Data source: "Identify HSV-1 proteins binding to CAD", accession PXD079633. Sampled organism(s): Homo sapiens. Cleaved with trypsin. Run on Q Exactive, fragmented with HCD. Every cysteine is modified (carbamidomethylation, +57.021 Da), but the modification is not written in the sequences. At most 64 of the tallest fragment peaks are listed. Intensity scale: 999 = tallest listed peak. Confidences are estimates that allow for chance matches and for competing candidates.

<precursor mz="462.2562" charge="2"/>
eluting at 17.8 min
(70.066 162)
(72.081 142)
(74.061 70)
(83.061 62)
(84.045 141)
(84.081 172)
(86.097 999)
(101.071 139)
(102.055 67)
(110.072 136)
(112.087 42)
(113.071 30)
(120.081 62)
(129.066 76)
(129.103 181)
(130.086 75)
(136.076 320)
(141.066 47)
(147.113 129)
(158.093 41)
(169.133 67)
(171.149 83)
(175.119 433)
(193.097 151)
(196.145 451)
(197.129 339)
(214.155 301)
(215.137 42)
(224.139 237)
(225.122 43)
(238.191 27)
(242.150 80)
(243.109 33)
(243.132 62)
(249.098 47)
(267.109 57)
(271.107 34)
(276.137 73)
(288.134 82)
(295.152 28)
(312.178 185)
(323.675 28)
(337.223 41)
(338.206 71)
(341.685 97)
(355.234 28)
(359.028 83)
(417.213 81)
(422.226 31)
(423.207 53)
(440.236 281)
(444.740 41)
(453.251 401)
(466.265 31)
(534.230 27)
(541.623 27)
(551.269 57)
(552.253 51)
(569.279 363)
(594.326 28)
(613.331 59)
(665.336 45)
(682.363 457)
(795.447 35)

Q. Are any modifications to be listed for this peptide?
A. Modifications to report: none.

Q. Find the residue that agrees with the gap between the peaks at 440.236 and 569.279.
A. The residue mass of glutamate (E) is 129.043, which matches the gap of 129.043.

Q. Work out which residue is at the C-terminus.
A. Arginine (R).

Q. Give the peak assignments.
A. 175.12 [y1 +R], 312.18 [y2 +H], 440.24 [y3 +Q], 569.28 [y4 +E], 682.36 [y5 +L], 341.69 [y5++], 795.45 [y6 +L], 242.15 [b2 +QL], 355.23 [b3 +L], 158.09 [y1-NH3], 295.15 [y2-NH3], 422.23 [y3-H2O], 423.21 [y3-NH3], 551.27 [y4-H2O], 552.25 [y4-NH3], 276.14 [y4-H2O++], 665.34 [y5-NH3], 224.14 [b2-H2O], 225.12 [b2-NH3], 337.22 [b3-H2O], 338.21 [b3-NH3], 466.27 [b4-H2O], 594.33 [b5-H2O], 101.07 [a1], 214.16 [a2], 453.25 [precursor-H2O++], 215.14 [int. LE-CO], 243.13 [int. LE], 84.05 [Imm-E-H2O], 86.10 [Imm-L/I], 102.06 [Imm-E], 110.07 [Imm-H], 112.09 [Imm-R-NH3]

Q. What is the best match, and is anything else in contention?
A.
1. QLLEQHR: 99%

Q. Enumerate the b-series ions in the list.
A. b2 and b3.

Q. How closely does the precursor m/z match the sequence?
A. The calculated m/z is 462.2565, so the error is -0.7 ppm.

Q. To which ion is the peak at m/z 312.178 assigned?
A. The peak at m/z 312.178 is assigned to y2, which represents the last 2 residues (HR), charge 1+.